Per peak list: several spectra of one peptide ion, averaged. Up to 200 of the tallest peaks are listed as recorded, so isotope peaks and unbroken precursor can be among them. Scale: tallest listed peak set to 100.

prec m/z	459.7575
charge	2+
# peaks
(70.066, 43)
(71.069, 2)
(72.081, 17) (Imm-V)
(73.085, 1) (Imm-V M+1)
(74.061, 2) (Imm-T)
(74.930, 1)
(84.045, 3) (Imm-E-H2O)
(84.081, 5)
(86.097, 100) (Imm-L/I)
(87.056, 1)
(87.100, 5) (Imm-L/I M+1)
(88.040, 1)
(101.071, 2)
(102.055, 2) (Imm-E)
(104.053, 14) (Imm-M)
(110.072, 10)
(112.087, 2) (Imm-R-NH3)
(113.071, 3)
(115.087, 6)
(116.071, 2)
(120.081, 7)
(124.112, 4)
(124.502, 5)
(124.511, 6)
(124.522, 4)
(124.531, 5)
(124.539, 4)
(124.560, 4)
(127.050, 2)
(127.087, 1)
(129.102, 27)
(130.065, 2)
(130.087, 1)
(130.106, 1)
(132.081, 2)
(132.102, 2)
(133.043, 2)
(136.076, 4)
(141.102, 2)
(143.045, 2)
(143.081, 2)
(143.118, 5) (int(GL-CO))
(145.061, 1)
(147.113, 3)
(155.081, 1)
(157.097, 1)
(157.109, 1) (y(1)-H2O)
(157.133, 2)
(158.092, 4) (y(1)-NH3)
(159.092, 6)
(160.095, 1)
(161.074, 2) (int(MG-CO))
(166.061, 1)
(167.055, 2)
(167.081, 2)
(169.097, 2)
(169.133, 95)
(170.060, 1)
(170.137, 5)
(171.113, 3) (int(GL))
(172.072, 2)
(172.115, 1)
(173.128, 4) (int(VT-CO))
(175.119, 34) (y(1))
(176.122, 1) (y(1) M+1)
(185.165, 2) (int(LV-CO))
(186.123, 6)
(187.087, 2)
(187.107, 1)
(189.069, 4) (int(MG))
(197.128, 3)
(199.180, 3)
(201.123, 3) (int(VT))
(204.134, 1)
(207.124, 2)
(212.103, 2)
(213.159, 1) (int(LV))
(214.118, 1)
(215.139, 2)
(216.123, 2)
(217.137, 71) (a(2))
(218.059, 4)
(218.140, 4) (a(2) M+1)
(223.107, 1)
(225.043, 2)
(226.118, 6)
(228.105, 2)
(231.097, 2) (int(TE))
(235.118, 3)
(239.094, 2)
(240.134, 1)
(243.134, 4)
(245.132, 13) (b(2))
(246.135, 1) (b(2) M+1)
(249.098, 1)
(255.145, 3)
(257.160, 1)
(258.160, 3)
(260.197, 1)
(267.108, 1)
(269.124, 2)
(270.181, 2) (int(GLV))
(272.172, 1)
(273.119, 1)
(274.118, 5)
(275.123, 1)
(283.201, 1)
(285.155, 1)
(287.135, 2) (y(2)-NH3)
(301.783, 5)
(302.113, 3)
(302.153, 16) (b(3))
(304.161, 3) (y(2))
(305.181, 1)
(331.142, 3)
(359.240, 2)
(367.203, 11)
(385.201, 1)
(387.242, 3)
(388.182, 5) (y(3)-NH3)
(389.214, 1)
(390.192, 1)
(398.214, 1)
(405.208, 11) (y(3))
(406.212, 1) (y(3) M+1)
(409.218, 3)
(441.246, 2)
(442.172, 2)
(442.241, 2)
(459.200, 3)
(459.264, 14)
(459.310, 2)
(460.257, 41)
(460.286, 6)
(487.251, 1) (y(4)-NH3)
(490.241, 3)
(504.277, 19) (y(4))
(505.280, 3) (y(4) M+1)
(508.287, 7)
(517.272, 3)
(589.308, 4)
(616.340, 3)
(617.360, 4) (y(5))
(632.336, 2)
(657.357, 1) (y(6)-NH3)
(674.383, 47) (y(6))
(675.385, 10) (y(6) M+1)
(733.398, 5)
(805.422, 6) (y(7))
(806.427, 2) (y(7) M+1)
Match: LMGLVTER (confidence 99%)
Formula: C39H71N11O12S
Theoretical neutral mass: 917.5004 Da
Explained intensity: 47%
Cleavages seen: 7 of 7
Organism: Escherichia coli

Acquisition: Source species: Escherichia coli. Fragmented by HCD.